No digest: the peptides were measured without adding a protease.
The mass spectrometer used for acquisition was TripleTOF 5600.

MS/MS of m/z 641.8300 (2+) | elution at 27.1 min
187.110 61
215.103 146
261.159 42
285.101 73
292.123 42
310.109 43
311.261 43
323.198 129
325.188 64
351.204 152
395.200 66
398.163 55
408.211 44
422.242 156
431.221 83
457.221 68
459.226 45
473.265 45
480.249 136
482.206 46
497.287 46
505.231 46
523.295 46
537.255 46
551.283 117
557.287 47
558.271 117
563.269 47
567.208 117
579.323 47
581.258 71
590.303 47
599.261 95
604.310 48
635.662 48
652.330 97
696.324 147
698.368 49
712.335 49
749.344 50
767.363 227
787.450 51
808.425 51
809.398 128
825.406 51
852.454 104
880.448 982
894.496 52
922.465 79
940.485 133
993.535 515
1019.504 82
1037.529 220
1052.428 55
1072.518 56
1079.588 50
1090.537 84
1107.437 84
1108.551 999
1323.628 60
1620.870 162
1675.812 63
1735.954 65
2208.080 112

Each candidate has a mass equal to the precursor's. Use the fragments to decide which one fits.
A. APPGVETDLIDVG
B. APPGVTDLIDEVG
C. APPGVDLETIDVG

A, i.e. APPGVETDLIDVG. Matched b and y ions by option: 7 for A, 3 for B and 4 for C.

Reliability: 0.99
Peak assignments: 422.242 (b5); 551.283 (b6); 652.330 (b7); 767.363 (b8); 880.448 (b9); 993.535 (b10); 1108.551 (b11); 749.344 (b8-H2O); 1090.537 (b11-H2O); 852.454 (a9); 187.110 (DV-CO internal); 215.103 (DV internal); 351.204 (PPGV internal); 480.249 (PPGVE internal)